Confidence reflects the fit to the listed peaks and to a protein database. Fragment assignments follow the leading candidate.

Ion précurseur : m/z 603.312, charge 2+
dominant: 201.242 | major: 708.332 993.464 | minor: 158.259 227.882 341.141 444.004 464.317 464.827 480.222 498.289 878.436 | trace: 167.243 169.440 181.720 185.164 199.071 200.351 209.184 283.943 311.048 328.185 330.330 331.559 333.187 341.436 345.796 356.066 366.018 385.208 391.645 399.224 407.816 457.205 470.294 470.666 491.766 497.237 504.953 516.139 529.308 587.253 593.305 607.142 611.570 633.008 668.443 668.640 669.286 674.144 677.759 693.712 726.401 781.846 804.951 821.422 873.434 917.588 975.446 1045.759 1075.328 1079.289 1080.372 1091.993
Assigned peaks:
  708.332 y6
  993.464 y9
  480.222 y4
  878.436 y8
  498.289 b5
  593.305 y5
  497.237 y9(2+)
  470.294 a5
  399.224 internal GIDI
  821.422 y7
  385.208 b4
  726.401 b7
  185.164 a2
  333.187 y3
  529.308 y5-CH4SO
  873.434 b8
  975.446 y9-H2O
  328.185 b3
Possible peptides:
  IVDGIDIM(+15.99)TGR	99%
Modified residues: oxidation on M8
Monoisotopic mass: 1204.6122 Da
From protein: Uncharacterized protein (A0A8R2M8Z2)
Precursor neutral mass: 1204.609 Da
Order not fixed by the main ion series: I1-V2, T9-R11

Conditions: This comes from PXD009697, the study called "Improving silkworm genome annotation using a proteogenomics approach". The sample material stems from Bombyx mori. Cleaved with trypsin. What were the spectra measured on? LTQ Orbitrap.